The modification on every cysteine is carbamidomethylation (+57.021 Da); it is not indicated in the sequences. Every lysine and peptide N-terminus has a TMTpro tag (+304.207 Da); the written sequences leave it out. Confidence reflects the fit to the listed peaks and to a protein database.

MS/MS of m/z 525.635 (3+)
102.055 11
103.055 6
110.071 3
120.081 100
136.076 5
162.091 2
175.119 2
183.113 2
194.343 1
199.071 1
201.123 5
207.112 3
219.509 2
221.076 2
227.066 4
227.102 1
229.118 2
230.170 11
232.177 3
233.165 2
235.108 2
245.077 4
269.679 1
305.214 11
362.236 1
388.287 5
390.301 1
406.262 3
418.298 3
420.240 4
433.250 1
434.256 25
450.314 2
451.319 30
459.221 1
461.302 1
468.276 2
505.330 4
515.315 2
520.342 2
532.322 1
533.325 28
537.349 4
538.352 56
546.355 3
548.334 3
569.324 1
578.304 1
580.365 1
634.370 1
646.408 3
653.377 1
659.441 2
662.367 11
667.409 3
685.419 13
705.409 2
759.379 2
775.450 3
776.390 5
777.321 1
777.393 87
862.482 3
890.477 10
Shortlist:
* EVEDLFSK, 99%
Modified residues: only the fixed ones
Calculated mass: 1573.8849 Da
Explained intensity: 81%
Bond coverage: 7 of 7
Observed mass: 1573.883 Da
Labelled peaks: y1 at 451.319, y2 at 538.352, y2++ at 269.679, y3 at 685.419, b1 at 434.256, b2 at 533.325, b3 at 662.367, b4 at 777.393, b5 at 890.477, y2-H2O at 520.342, y3-H2O at 667.409, b2-H2O at 515.315, b4-H2O at 759.379, a1 at 406.262, a2 at 505.330, a3 at 634.370, a5 at 862.482, internal-VE-CO at 201.123, internal-FS-CO at 207.112, internal-ED-H2O at 227.066, internal-VE at 229.118, internal-FS at 235.108, internal-ED at 245.077, immonium E at 102.055, immonium F at 120.081, tag ion at 305.214

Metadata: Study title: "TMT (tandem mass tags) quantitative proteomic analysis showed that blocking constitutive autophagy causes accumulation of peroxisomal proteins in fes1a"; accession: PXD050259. This one is from Arabidopsis thaliana. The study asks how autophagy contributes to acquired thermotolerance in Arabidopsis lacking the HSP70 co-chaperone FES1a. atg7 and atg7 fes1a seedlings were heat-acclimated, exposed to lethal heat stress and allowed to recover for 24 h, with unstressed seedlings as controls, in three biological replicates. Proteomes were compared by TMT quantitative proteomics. The sample: material: seedlings; medium: MS solid medium. The protease used was trypsin. These are HCD spectra acquired on Q Exactive HF.